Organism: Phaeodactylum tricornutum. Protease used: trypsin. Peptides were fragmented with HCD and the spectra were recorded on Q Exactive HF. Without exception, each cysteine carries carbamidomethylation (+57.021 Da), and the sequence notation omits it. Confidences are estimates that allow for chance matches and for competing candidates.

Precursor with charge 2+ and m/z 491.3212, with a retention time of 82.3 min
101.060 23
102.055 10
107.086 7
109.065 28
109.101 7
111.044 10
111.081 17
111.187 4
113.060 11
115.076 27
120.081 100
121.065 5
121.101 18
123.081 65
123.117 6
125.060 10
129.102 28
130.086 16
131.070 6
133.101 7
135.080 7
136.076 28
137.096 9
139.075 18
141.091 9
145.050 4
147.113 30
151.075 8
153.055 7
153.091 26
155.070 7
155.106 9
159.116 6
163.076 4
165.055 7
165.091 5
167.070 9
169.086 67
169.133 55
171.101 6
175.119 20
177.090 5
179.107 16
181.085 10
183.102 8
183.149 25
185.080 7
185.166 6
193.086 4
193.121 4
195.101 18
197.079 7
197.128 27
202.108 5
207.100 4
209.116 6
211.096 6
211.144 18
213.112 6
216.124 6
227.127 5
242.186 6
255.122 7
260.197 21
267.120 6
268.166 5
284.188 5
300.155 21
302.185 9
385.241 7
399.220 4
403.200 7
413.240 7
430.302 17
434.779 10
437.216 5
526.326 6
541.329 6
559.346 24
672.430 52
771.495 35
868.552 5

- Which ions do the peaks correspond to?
  y1 +K 147.113, y2 +L 260.197, y4 +GL 430.302, y5 +E 559.346, y6 +I 672.430, y7 +V 771.495, y8 +P 868.552, y8^2 434.779, b2 +LP 211.144, y1-H2O 129.102, y1-NH3 130.086, y2-H2O 242.186, a2 183.149, int. IEG 300.155, int. IEGL 413.240, imm E 102.055

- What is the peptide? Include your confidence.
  {"LPVIEGLLK": "confident, 99%"}